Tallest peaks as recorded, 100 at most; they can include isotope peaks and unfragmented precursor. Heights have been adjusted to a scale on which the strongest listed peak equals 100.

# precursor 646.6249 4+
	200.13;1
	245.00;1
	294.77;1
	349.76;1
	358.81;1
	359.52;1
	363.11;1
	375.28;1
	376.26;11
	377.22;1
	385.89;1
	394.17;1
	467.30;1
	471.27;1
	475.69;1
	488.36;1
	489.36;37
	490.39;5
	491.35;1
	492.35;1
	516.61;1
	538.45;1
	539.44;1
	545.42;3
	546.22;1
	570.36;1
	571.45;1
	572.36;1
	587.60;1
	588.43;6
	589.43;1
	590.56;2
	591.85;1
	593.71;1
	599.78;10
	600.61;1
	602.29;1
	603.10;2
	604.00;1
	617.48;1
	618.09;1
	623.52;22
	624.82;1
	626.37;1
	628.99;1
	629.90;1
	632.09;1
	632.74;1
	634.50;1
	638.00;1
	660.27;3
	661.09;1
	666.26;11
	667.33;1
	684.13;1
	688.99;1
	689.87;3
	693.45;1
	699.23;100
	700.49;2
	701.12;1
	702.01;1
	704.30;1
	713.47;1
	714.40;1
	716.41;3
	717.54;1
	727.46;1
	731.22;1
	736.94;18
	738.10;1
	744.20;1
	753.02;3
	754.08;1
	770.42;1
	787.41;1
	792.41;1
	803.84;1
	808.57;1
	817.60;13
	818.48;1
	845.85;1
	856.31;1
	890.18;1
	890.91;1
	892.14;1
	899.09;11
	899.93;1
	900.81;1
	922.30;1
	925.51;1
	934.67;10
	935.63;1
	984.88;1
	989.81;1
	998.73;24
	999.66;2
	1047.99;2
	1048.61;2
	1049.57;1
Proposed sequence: [TMT6plex]-ELVFK[TMT6plex]EDGQEYAQVIK[TMT6plex]
Certainty: near certain
Mods: a TMT 6/10/11-plex tag on the N-terminus, a TMT 6/10/11-plex tag on K5 and a TMT 6/10/11-plex tag on K16
Monoisotopic mass: 2582.4564 Da
Backbone bonds with an ion: 8 of 15
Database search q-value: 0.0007
Neutral mass: 2582.470 Da
Peak assignments: y1 = 376.26 | y1 M+1 = 377.22 | y2 = 489.36 | y2 M+1 = 490.39 | y3 = 588.43 | y3 M+1 = 589.43 | b7^2+ = 660.27 | y4 = 716.41 | y4 M+1 = 717.54 | b9^2+ = 753.02 | b10^2+ = 817.60 | b11^2+ = 899.09 | b12^2+ = 934.67 | b13^2+ = 998.73

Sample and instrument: Sample origin: Homo sapiens. The proteins were cleaved with trypsin. Acquired on Orbitrap Fusion Lumos with CID. MS2 resolution: low (0.5 m/z tolerance).